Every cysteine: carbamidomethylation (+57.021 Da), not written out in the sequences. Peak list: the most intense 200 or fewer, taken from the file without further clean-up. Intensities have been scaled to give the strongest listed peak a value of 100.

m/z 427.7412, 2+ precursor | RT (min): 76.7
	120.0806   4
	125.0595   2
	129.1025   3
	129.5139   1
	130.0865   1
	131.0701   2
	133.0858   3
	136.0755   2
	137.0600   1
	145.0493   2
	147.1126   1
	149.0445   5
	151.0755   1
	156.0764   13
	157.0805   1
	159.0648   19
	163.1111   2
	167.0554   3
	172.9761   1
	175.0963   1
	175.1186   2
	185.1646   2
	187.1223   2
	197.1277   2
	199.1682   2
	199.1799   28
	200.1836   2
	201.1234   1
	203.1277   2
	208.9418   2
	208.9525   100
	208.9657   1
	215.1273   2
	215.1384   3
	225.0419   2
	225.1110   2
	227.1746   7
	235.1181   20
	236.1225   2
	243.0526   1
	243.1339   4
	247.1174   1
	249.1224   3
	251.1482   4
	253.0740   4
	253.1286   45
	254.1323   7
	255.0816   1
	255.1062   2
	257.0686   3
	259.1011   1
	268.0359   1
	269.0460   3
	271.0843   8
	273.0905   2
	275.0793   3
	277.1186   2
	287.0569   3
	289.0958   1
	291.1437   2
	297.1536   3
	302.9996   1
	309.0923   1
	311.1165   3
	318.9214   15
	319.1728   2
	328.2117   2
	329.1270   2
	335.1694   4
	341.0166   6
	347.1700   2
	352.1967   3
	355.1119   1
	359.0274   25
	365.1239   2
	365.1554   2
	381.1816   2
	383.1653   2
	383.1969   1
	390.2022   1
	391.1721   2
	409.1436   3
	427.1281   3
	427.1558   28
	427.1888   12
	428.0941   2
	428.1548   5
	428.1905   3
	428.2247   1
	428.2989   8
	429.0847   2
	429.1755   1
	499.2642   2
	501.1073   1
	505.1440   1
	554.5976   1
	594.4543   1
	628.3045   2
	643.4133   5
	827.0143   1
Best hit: LLEFVPH
Est. probability: 95%
Molecular formula: C42H63N9O10
Monoisotopic mass: 853.4698 Da
Error: -2.3 ppm
Intensity explained: 26%
Backbone bonds with an ion: 5 of 6
From protein: Conserved oligomeric Golgi complex subunit 2 (COG2, Q14746)
Species: Homo sapiens
Peptide ends: one end was not made by the enzyme
Interpreted peaks: 156.08 y1, 253.13 y2, 352.20 y3, 499.26 y4, 628.30 y5, 227.17 b2, 235.12 y2-H2O, 199.18 a2, 390.20 internal-LEF, 120.08 immonium F, 157.08 y1 isotope, 200.18 a2 isotope, 236.12 y2-H2O isotope, 254.13 y2 isotope

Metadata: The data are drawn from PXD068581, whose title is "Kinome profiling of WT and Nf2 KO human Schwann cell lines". Sampled organism(s): Homo sapiens. Conditions of this sample: strain: hTERT ipn02.3 2lambda Schwann cell line; material: cultured Schwann cells; genotype: NF2 knockout; clone: NF2 knockout clone 3; medium: DMEM with 10% fetal bovine serum; extract: multiplexed kinase inhibitor bead (MIB) enrichment. The digestion used trypsin. Data were collected with HCD fragmentation on Q Exactive HF.